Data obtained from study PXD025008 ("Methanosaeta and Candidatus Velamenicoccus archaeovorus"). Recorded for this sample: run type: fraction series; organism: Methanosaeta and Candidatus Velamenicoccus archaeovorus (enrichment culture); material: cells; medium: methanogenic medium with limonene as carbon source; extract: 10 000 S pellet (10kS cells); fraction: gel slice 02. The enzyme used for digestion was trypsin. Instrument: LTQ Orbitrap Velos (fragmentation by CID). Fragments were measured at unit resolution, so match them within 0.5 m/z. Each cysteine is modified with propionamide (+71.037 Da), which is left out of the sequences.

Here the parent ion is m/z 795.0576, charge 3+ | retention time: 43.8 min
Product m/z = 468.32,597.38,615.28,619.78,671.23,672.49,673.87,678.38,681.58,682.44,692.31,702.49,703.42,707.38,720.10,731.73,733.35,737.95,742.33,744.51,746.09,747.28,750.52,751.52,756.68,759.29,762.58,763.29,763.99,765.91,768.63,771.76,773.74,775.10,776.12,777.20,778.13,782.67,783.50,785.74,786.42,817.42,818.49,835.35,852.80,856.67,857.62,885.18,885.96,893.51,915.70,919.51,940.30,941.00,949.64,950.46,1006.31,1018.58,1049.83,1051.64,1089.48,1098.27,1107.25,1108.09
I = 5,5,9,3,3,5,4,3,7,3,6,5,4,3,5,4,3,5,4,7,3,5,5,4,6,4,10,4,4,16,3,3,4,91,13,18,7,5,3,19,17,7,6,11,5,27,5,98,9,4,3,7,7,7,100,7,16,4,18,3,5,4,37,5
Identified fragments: y6 692.31, y16++ 775.10, y17++ 856.67, y18++ 885.18, y19++ 949.64, y20++ 1006.31, y21++ 1049.83, y22++ 1107.25, b6 615.28, b8 835.35
Call: AVDSLEGYPGGVGVM(+15.99)GGEPTIHPK, probable
Error: -0.7 ppm
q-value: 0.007
Residues whose order the peaks leave open: A1-V2, P9-E18, P19-K24